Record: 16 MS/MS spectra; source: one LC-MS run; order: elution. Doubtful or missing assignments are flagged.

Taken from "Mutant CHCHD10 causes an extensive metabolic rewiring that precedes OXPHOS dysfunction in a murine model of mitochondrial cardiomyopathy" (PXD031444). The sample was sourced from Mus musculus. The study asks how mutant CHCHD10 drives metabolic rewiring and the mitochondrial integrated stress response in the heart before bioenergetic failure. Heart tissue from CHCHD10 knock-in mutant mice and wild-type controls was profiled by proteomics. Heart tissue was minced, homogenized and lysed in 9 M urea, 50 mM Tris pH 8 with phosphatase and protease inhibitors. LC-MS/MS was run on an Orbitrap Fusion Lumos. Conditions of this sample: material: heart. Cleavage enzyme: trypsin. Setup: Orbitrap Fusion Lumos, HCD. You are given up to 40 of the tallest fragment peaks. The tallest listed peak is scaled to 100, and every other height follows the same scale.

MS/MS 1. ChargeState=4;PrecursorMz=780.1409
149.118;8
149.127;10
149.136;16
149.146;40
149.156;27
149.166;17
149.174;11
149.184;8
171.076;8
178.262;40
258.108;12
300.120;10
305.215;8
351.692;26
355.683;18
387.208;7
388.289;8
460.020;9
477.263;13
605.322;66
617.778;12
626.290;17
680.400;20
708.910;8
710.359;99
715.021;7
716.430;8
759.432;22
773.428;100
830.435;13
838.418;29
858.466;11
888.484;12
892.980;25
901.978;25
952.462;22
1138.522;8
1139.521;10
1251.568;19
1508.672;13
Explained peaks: int(P[Oxidation]GS) 258.108; int(GEP[Oxidation]) 300.120; whole tag 305.215; b_2 477.263; b_4 605.322; b_9²⁺ 680.400; b_10²⁺ 708.910; y_7-CH4SO 710.359; int(PK[TMTpro]GE) 716.430; b_11²⁺ 773.428; b_7 830.435; y_9-CH4SO 838.418; b_13²⁺ 858.466; b_14-H2O²⁺ 892.980; b_14²⁺ 901.978; y_10-CH4SO 952.462; y_12-CH4SO 1138.522; y_12-CH4SO isotope 1139.521; y_13-CH4SO 1251.568; y_16-CH4SO 1508.672
Possible sequences:
* [TMTpro]-GDAGPAGPK[TMTpro]GEP[Oxidation]GSP[Oxidation]GENGAP[Oxidation]GQM[Oxidation]GPR, 0.30

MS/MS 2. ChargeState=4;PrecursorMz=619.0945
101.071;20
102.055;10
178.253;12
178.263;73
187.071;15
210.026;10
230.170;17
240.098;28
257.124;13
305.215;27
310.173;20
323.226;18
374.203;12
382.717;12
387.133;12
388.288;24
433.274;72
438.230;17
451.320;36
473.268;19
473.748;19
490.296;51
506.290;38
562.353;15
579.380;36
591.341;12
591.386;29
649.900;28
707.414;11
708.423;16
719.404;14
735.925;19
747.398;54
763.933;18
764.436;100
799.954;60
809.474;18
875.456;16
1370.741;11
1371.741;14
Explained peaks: imm Q 101.071; imm E 102.055; int(GQ[Deamidated]) 187.071; int(QQ) 257.124; whole tag 305.215; b_1 433.274; y_1 451.320; b_2-NH3 473.268; b_2 490.296; y_2-NH3 562.353; y_2 579.380; a_3 591.341; y_6²⁺ 649.900; y_7²⁺ 707.414; y_3 708.423; a_4 719.404; y_8²⁺ 735.925; b_4 747.398; y_9²⁺ 764.436; y_10²⁺ 799.954; y_4 809.474; b_5 875.456
Possible sequences:
* [TMTpro]-QGQ[Deamidated]QQAGGDGK[TMTpro]TEQK[TMTpro], 0.70
* [TMTpro]-QGQQ[Deamidated]QAGGDGK[TMTpro]TEQK[TMTpro], 0.25
Localization is not certain.
From protein: Heterogeneous nuclear ribonucleoprotein U (Hnrnpu, Q8VEK3)

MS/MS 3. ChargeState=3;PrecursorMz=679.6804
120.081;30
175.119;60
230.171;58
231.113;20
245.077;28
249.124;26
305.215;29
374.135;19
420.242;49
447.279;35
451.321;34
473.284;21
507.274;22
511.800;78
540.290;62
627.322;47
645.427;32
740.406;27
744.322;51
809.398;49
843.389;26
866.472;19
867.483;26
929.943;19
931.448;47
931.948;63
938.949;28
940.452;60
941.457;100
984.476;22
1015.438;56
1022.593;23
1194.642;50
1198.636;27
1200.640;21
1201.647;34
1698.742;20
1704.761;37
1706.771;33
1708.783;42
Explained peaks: y_1 175.119; whole tag 305.215; b_1 420.242; y_5²⁺ 447.279; y_6²⁺ 511.800; y_6 1022.593; y_8 1194.642
Possible sequences:
* [TMTpro]-DC[Carbamidomethyl]YVGDEAQSK[TMTpro]R isolated at M+1, 0.50

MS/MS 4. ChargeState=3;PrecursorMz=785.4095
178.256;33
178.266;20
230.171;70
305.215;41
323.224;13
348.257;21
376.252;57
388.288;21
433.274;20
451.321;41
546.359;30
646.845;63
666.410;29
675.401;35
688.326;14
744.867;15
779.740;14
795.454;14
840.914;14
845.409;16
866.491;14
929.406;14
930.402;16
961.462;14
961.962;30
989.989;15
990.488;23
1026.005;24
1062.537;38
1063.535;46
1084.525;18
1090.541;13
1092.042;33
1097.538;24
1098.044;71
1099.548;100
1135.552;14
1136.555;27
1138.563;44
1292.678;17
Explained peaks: -
Possible sequences: no peptide assigned

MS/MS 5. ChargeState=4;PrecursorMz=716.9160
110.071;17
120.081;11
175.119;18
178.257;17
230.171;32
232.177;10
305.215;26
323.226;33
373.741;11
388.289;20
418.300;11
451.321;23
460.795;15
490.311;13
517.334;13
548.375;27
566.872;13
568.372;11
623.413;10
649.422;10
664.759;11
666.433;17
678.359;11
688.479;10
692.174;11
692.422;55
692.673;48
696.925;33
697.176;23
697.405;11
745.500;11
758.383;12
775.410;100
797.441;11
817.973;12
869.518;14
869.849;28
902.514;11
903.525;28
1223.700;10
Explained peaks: y_1 175.119; whole tag 305.215; b_3-H3PO4²⁺ 460.795; b_4-H3PO4²⁺ 517.334; b_5-H3PO4²⁺ 566.872; b_6-H3PO4²⁺ 623.413; y_6 678.359; precursor-H3PO4⁴⁺ 692.422; precursor-H3PO4⁴⁺ isotope 692.673; y_9²⁺ 697.405; y_7-NH3 758.383; y_7 775.410; y_11²⁺ 817.973
Possible sequences:
* [TMTpro]-K[TMTpro]NS[Phospho]LVLQWK[TMTpro]PPVYSGR, 0.98
Backbone bonds with an ion: 5 of 15 | From protein: Myomesin-1 (Myom1, Q62234)

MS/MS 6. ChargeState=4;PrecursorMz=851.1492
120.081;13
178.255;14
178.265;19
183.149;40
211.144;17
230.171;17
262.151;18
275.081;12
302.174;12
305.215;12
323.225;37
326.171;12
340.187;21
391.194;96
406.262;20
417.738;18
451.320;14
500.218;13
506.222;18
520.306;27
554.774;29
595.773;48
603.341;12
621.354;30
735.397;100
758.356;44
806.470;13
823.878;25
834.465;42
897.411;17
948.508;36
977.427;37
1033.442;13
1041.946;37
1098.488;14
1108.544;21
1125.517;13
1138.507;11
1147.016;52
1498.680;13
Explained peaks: imm F 120.081; int(PI-CO) 183.149; int(PI) 211.144; int(NC[Carbamidomethyl]) 275.081; whole tag 305.215; int(PLD) 326.171; int(PIE) 340.187; y_3 391.194; b_1 406.262; int(C[Carbamidomethyl]PIE) 500.218; y_4 506.222; b_2 520.306; y_10²⁺ 595.773; b_3-H2O 603.341; b_3 621.354; b_4 735.397; y_13²⁺ 758.356; a_5 806.470; y_14²⁺ 823.878; b_5 834.465; y_15²⁺ 897.411; b_6 948.508; y_16²⁺ 977.427; y_17-NH3²⁺ 1033.442; y_17²⁺ 1041.946; y_18²⁺ 1098.488; b_7 1108.544; y_19-NH3²⁺ 1138.507; y_19²⁺ 1147.016; y_13-NH3 1498.680
Possible sequences:
* [TMTpro]-TNTNVNC[Carbamidomethyl]PIEC[Carbamidomethyl]FMPLDVQADRDDSRE isolated at M+1, 0.99
Backbone bonds with an ion: 16 of 25 | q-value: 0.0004 | From protein: Fibronectin (Fn1, P11276)

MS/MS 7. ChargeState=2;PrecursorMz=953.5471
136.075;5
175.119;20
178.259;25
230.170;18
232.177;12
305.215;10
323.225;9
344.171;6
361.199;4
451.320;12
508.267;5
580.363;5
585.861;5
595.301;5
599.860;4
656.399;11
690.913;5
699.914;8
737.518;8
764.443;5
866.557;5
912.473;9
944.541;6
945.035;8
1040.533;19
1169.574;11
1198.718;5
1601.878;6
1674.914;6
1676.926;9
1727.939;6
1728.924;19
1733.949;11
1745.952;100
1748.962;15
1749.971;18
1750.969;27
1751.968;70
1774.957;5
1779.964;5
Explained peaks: y_1 175.119; whole tag 305.215; y_2-NH3 344.171; y_2 361.199; y_3 508.267; y_4 595.301; b_5²⁺ 599.860; b_6²⁺ 656.399; b_7-H2O²⁺ 690.913; b_7²⁺ 699.914; b_1 737.518; b_8-H2O²⁺ 764.443; b_2 866.557; y_7 912.473; precursor-H2O²⁺ 944.541; precursor-NH3²⁺ 945.035; y_8 1040.533; y_9 1169.574; b_5 1198.718
Possible sequences:
* [TMTpro]-K[TMTpro]EQGFLSFWR, 0.99
Backbone bonds with an ion: 8 of 9 | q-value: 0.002 | From protein: ADP/ATP translocase 1 (Slc25a4, P48962) | Termini: one end was not made by the enzyme

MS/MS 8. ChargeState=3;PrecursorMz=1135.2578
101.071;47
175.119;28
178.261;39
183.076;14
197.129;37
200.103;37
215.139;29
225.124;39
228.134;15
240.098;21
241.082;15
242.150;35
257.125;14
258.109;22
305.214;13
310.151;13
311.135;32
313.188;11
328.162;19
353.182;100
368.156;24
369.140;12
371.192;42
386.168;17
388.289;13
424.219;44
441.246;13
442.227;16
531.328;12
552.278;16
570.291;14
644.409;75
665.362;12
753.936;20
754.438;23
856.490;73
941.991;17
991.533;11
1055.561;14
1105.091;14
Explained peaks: imm Q 101.071; y_1 175.119; int(QA) 200.103; a_2 215.139; b_2-H2O 225.124; int(QV) 228.134; int(QE-H2O) 240.098; int(LQ) 242.150; int(QQ) 257.125; int(QE) 258.109; whole tag 305.214; int(LQA) 313.188; int(QAQ) 328.162; b_3-H2O 353.182; int(QEQ-H2O) 368.156; b_3 371.192; int(QEQ) 386.168; b_4-H2O 424.219; int(LQAQ) 441.246; b_4 442.227; y_5 531.328; b_5-H2O 552.278; b_5 570.291; y_6 644.409; b_6-H2O 665.362; y_11²⁺ 753.936; y_11²⁺ isotope 754.438; y_8 856.490
Possible sequences:
* ELQAQLQEQQVQVEMDMSK[TMTpro]PDLTAALR, 0.90
Backbone bonds with an ion: 8 of 26 | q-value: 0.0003 | From protein: Desmin (Des, P31001)

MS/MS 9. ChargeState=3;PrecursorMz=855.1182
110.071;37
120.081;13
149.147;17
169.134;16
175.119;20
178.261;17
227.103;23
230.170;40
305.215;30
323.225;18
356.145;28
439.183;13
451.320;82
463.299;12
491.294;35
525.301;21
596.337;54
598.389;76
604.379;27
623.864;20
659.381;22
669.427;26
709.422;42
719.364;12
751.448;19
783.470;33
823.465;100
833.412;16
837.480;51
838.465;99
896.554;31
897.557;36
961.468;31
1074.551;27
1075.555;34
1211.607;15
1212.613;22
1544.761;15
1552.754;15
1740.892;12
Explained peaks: imm H 110.071; imm F 120.081; y_1 175.119; whole tag 305.215; b_2 525.301; b_3 596.337; b_4 709.422; y_6 719.364; b_5 823.465; y_7 833.412; y_8 961.468; y_9 1074.551; y_9 isotope 1075.555; y_10 1211.607; y_10 isotope 1212.613
Possible sequences:
* [TMTpro]-GYALNPVANFHLQNGAVMWR isolated at M+1, 0.75
* [TMTpro]-GYALNPVAN[Deamidated]FHLQNGAVMWR, 0.15
Deamidation and a 13C precursor both add about 1 Da.
From protein: Malonyl-CoA decarboxylase, mitochondrial (Mlycd, Q99J39)

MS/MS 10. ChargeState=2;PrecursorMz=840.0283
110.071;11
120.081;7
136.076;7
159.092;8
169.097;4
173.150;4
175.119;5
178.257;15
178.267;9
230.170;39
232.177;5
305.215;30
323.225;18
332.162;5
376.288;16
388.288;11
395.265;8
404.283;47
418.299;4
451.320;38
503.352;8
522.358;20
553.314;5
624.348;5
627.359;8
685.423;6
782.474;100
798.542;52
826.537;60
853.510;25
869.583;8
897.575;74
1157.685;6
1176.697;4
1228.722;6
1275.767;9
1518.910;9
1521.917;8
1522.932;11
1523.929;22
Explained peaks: imm Y 136.076; int(AP) 169.097; whole tag 305.215; int(APY) 332.162; a_1 376.288; int(LLAP) 395.265; b_1 404.283; y_1 451.320; b_2 503.352; y_2 522.358; y_3 685.423; y_4 782.474; a_5 798.542; b_5 826.537; y_5 853.510; a_6 869.583; b_6 897.575; b_8 1157.685; y_8 1176.697; b_9 1228.722; y_9 1275.767
Possible sequences:
* [TMTpro]-VVD[Dehydrated]LLAPYAK[TMTpro], 0.85
Backbone bonds with an ion: 7 of 9 | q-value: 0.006 | From protein: ATP synthase F(1) complex catalytic subunit beta, mitochondrial (Atp5f1b, P56480)

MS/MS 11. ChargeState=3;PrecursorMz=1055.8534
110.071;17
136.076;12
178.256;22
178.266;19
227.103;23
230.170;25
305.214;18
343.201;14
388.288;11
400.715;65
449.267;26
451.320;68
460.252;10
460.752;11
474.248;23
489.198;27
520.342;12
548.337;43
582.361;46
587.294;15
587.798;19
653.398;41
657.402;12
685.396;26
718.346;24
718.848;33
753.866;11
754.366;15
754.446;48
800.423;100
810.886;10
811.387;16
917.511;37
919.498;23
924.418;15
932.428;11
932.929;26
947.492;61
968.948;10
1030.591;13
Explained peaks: imm H 110.071; imm Y 136.076; int(PE) 227.103; whole tag 305.214; b_4²⁺ 343.201; b_5²⁺ 400.715; b_2 449.267; y_1 451.320; b_6²⁺ 474.248; int(DFPE) 489.198; a_3 520.342; b_3 548.337; y_2 582.361; b_8²⁺ 587.294; b_8²⁺ isotope 587.798; y_3 653.398; a_4 657.402; b_4 685.396; b_10²⁺ 718.346; b_10²⁺ isotope 718.848; b_11²⁺ 753.866; b_11²⁺ isotope 754.366; y_4 754.446; b_5 800.423; b_12²⁺ 810.886; b_12²⁺ isotope 811.387; y_5 917.511; a_6 919.498; b_14²⁺ 932.428; b_14²⁺ isotope 932.929; b_6 947.492; y_6 1030.591
Possible sequences:
* [TMTpro]-GSVHDFPEFDANQDAEALYTAMK[TMTpro] isolated at M+1, 0.45
* [TMTpro]-GSVHDFPEFDAN[Deamidated]QDAEALYTAMK[TMTpro], 0.20
* [TMTpro]-GSVHDFPEFDANQ[Deamidated]DAEALYTAMK[TMTpro], 0.15

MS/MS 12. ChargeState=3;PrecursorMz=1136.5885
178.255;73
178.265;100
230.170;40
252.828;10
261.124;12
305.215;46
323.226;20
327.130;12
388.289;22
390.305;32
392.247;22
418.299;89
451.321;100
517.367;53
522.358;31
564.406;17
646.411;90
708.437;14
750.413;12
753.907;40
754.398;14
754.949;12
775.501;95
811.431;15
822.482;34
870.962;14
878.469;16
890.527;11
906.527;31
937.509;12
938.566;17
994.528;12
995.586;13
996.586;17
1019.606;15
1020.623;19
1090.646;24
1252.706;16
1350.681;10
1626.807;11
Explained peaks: whole tag 305.215; int(PDN) 327.130; b_1 392.247; y_1 451.321; y_2 522.358; y_3 708.437; b_5 750.413; b_11²⁺ 753.907; y_4 822.482; b_6 878.469; y_5 937.509; y_6 994.528
Possible sequences:
* [TMTpro]-SGPFGQIFRPDNFVFGQSGAGN[Deamidated]NWAK[TMTpro], 0.85
Backbone bonds with an ion: 10 of 25 | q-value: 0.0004

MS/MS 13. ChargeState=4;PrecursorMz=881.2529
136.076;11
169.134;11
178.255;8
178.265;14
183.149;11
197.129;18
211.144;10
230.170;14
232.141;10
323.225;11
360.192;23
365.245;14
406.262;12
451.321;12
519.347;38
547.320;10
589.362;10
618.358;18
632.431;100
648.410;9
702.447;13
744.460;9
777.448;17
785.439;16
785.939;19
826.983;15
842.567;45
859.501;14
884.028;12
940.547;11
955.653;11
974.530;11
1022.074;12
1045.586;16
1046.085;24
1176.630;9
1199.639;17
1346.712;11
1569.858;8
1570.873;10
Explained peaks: int(IP-CO) 183.149; int(IP) 211.144; y_2 232.141; b_1 406.262; b_2 519.347; y_5 547.320; y_6 618.358; b_3 632.431; int(PK[TMTpro]VD) 744.460; b_5 842.567; y_8 859.501; b_6 955.653; y_9 974.530; y_16²⁺ 1045.586; y_16²⁺ isotope 1046.085; y_11 1199.639; y_12 1346.712
Possible sequences:
* [TMTpro]-TIIPLISQC[Carbamidomethyl]TPK[TMTpro]VDFPQDQLATLTGR isolated at M+1, 0.98
Backbone bonds with an ion: 13 of 25 | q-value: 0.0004 | From protein: Malate dehydrogenase, mitochondrial (Mdh2, P08249)

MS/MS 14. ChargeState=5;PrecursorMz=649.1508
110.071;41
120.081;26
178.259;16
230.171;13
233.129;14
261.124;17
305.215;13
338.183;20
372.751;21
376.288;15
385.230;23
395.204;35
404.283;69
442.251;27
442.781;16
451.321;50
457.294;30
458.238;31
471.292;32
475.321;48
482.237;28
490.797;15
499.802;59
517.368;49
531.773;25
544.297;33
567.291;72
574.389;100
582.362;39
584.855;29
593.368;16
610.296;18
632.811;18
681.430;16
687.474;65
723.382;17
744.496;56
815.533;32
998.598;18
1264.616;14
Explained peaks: -
Possible sequences: not identified

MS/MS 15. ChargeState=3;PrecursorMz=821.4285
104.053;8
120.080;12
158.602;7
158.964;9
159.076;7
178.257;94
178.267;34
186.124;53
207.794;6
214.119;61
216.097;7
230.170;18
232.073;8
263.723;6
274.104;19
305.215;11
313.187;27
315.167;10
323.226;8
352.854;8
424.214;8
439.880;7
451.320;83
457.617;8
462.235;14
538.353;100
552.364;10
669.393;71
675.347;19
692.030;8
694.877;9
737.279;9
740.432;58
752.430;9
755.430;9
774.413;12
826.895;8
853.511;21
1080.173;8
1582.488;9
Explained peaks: imm M 104.053; imm F 120.080; int(SA) 159.076; a_2 186.124; b_2 214.119; int(SQ) 216.097; int(SAD) 274.104; whole tag 305.215; b_3 313.187; int(VSQ) 315.167; y_1 451.320; int(VSQF) 462.235; y_2 538.353; y_3 669.393; b_6 675.347; y_4 740.432; b_7 774.413; y_5 853.511
Possible sequences:
* NVVSQFVSSMSASADVLAMSK[TMTpro], 0.90
Backbone bonds with an ion: 9 of 20 | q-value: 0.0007 | From protein: Cytochrome b-c1 complex subunit Rieske, mitochondrial (Uqcrfs1, Q9CR68)

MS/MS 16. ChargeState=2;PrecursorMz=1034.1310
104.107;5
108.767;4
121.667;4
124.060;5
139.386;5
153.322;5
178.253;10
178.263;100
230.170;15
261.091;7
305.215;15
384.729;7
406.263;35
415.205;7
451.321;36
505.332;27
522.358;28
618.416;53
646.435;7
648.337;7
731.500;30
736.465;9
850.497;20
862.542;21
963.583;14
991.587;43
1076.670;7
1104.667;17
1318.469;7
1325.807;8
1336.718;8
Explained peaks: int(ME) 261.091; whole tag 305.215; b_1 406.263; y_1 451.321; b_2 505.332; y_2 522.358; b_3 618.416; b_4 731.500; y_5 850.497; b_5 862.542; y_6 963.583; b_6 991.587; y_7 1076.670; b_7 1104.667
Possible sequences:
* [TMTpro]-TVLIMELINN[Deamidated]VAK[TMTpro], 0.65
* [TMTpro]-TVLIMELIN[Deamidated]NVAK[TMTpro], 0.15
Localization is not certain.
From protein: ATP synthase F(1) complex catalytic subunit beta, mitochondrial (Atp5f1b, P56480)